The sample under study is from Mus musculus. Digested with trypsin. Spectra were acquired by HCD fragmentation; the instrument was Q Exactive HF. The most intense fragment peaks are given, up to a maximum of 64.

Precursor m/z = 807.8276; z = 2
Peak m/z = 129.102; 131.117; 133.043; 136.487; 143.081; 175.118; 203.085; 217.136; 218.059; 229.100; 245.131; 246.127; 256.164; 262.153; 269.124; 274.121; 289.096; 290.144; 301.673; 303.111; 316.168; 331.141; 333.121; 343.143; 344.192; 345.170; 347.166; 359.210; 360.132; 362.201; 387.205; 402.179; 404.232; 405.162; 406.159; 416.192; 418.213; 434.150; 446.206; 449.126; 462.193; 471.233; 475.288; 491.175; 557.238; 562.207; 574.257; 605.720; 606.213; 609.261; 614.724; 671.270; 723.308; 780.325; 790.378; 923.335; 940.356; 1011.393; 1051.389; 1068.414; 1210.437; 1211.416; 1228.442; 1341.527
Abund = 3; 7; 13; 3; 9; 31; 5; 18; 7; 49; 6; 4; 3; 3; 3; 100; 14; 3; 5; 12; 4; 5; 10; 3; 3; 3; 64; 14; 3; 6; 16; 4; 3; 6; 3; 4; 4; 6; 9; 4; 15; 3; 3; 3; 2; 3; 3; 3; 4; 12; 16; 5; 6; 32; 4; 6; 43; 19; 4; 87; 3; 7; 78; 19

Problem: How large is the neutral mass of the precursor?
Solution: 1613.641 Da, the result of (m/z minus 1.00728) times 2.

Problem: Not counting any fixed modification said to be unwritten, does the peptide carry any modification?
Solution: Yes. Mods: carbamidomethylation on C5 and carbamidomethylation on C8.

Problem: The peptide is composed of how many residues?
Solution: Residue count: 15.

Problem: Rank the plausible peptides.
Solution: AAMLC[+57.0215]GAC[+57.0215]GNFDGDR
Reliability: confident, 99%

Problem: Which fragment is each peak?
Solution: b(3) 274.12; y(10) 1068.41; y(11) 1228.44; y(3) 347.17; y(8) 940.36; y(7) 780.33; y(1) 175.12; y(12) 1341.53; y(9) 1011.39; int. ML-CO 217.14; b(4) 387.21; y(11)++ 614.72; y(4) 462.19; a(4) 359.21; int. C[+57.0215]GA 289.10; Imm-C(cam) 133.04; y(5) 609.26; b(2) 143.08; y(11)-NH3 1211.42; int. C[+57.0215]G 218.06; y(8)-NH3 923.34; y(6) 723.31; int. MLC[+57.0215] 405.16; int. ML 245.13; y(12)++ 671.27; int. LC[+57.0215]G 331.14; int. AM 203.09; a(3) 246.13; int. LC[+57.0215]GA 402.18; y(10)-NH3 1051.39; y(11)-NH3++ 606.21; int. AML 316.17; int. C[+57.0215]GAC[+57.0215] 449.13; y(2) 290.14; y(11)-H2O++ 605.72; y(11)-H2O 1210.44

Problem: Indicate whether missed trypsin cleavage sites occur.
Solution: No site was missed.

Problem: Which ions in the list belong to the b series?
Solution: b2, b3 and b4.

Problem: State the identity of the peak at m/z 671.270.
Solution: Peak at m/z 671.270, assigned y(12)++: the last 12 residues (LCGACGNFDGDR), charge 2+.